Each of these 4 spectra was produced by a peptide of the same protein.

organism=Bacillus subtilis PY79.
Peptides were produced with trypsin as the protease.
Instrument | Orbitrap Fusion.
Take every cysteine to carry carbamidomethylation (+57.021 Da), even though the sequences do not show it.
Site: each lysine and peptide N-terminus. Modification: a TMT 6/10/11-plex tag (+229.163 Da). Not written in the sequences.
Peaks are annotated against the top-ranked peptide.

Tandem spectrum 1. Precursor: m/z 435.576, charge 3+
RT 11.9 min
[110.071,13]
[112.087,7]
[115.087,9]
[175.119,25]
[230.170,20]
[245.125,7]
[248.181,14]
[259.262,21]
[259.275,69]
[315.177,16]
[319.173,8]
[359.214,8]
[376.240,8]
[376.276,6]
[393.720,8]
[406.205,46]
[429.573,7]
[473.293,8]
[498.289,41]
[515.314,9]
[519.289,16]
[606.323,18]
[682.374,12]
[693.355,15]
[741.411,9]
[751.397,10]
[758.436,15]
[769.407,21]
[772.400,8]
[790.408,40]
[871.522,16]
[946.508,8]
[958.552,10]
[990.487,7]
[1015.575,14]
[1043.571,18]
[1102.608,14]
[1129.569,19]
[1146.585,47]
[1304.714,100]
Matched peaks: {"immonium R-17": 112.087, "y1": 175.119, "whole tag": 230.170, "y2-17": 245.125, "y3": 319.173, "b1": 359.214, "b5(2+)": 393.720, "y4": 406.205, "precursor-18(3+)": 429.573, "b2-17": 498.289, "b2": 515.314, "y5": 519.289, "y6": 606.323, "b4-17": 682.374, "y7": 693.355, "b5-17": 769.407, "y8-18": 772.400, "y8": 790.408, "y9": 946.508, "a8": 1015.575, "b8": 1043.571, "precursor": 1304.714}
Proposed peptide: ERPSSISGSR
Confidence in the match: secure

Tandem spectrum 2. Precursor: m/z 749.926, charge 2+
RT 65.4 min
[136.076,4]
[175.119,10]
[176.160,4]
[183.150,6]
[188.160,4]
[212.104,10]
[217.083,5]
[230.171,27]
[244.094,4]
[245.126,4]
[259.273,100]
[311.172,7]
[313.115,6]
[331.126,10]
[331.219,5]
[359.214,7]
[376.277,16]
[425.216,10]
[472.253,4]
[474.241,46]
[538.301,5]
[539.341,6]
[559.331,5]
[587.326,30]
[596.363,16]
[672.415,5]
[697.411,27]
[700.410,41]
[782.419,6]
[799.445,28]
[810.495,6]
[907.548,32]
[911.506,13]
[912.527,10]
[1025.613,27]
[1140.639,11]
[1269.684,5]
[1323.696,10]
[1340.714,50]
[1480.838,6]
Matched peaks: {"y1": 175.119, "whole tag": 230.171, "y2-17": 245.126, "PNV internal": 311.172, "a1": 331.219, "b1": 359.214, "PNVN internal": 425.216, "y4-17": 472.253, "b2": 474.241, "PNVNI internal": 538.301, "a3": 559.331, "b3": 587.326, "a4": 672.415, "b4": 700.410, "y7-17": 782.419, "y7": 799.445, "b6": 911.506, "y8": 912.527, "y9": 1025.613, "y10": 1140.639}
Proposed peptide: EDIIPNVNISR
Confidence in the match: secure

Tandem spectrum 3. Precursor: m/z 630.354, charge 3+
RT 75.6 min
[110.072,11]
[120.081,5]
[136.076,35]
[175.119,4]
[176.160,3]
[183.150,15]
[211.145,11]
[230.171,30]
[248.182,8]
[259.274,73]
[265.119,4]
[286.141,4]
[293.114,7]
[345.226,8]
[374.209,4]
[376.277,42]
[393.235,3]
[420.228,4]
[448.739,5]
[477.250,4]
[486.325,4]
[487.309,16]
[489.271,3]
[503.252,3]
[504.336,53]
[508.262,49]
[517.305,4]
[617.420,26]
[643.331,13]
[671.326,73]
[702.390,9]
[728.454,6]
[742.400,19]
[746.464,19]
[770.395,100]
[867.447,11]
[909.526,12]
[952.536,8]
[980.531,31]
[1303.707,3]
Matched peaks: {"immonium Y": 136.076, "PL-28 internal": 183.150, "PL internal": 211.145, "whole tag": 230.171, "YE-28 internal": 265.119, "YE internal": 293.114, "PLY internal": 374.209, "y1": 376.277, "b1": 393.235, "y2-18": 486.325, "y2-17": 487.309, "PLYE internal": 503.252, "y2": 504.336, "b2": 508.262, "y3": 617.420, "a3": 643.331, "b3": 671.326, "y4-18": 728.454, "a4": 742.400, "y4": 746.464, "b4": 770.395, "b5": 867.447, "y5": 909.526, "a6": 952.536, "b6": 980.531}
Proposed peptide: YDYVPLYEIQK
Confidence in the match: secure

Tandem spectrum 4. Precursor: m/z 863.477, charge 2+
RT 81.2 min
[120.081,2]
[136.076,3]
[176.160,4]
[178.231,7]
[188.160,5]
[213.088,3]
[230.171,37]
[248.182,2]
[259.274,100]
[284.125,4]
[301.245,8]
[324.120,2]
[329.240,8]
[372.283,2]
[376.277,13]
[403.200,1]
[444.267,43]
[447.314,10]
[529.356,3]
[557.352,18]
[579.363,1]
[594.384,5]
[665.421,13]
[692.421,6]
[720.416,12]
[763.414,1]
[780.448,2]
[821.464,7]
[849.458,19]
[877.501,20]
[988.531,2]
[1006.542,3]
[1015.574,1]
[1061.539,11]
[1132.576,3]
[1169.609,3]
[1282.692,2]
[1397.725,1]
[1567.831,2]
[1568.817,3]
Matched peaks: {"immonium F": 120.081, "immonium Y": 136.076, "PD internal": 213.088, "whole tag": 230.171, "PDA internal": 284.125, "a1": 301.245, "b1": 329.240, "y1": 376.277, "b2": 444.267, "y2": 447.314, "a3": 529.356, "b3": 557.352, "y3": 594.384, "y4": 665.421, "a4": 692.421, "b4": 720.416, "y5": 780.448, "a5": 821.464, "b5": 849.458, "y6": 877.501, "y7-18": 988.531, "y7": 1006.542, "b7": 1061.539, "b8": 1132.576, "y8": 1169.609, "y9": 1282.692, "y10": 1397.725}
Proposed peptide: VDLYEPDAFAK
Confidence in the match: secure

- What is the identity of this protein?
  Surfactin synthase subunit 2 (srfAB, Q04747).